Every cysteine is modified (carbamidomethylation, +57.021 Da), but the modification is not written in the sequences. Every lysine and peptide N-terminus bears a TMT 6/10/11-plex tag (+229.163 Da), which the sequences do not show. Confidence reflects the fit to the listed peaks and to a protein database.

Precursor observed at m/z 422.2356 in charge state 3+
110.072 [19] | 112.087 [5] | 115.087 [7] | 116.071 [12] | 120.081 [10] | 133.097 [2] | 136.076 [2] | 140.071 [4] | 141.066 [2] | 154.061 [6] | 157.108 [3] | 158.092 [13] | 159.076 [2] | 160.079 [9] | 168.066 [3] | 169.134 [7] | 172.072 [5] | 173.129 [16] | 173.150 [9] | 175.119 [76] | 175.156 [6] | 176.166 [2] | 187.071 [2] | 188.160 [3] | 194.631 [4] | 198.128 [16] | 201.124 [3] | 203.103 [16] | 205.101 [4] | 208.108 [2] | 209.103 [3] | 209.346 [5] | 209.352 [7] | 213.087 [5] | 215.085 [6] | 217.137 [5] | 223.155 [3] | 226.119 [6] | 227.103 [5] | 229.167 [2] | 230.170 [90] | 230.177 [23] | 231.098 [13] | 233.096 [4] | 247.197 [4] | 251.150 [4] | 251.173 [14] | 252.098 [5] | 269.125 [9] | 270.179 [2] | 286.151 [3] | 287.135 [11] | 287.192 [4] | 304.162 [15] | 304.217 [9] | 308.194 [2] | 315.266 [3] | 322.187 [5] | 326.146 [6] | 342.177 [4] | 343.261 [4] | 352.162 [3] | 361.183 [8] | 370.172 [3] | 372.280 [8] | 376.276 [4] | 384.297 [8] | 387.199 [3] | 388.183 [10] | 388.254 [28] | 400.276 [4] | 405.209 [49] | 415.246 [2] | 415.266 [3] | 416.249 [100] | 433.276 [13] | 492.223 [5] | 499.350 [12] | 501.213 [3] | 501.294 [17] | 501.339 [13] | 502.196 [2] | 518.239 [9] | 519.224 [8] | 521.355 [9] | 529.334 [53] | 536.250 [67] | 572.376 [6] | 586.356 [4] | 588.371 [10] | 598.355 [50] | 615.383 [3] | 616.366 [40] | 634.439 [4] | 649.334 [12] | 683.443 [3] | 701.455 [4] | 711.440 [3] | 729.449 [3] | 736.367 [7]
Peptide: WISIMTER, probability 0.99
Mods: only the fixed ones | Calculated monoisotopic mass: 1263.6848 Da | Matched intensity: 66% | Neutral mass: 1263.685 Da
Peak identities:
416.249 → b_1+
230.170 → whole tag
175.119 → y_1+
536.250 → y_4+
529.334 → b_2+
598.355 → b_3-H2O+
405.209 → y_3+
616.366 → b_3+
388.254 → a_1+
203.103 → TE-CO internal
173.129 → IS-CO internal
304.162 → y_2+
231.098 → TE internal
158.092 → y_1-NH3+
501.339 → a_2+
649.334 → y_5+
287.135 → y_2-NH3+
388.183 → y_3-NH3+
588.371 → a_3+
518.239 → y_4-H2O+
519.224 → y_4-NH3+
736.367 → y_6+
215.085 → MT-H2O internal
112.087 → imm(R-NH3)
213.087 → TE-H2O internal
233.096 → MT internal
205.101 → MT-CO internal
701.455 → a_4+
387.199 → y_3-H2O+
711.440 → b_4-H2O+
201.124 → IS internal
286.151 → y_2-H2O+
729.449 → b_4+
157.108 → y_1-H2O+

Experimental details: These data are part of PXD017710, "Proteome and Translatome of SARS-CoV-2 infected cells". Biological source: Homo sapiens. Sample conditions: run type: fraction series; material: cells; fraction: 7. Digestion protease: trypsin. Instrument: Q Exactive HF, HCD.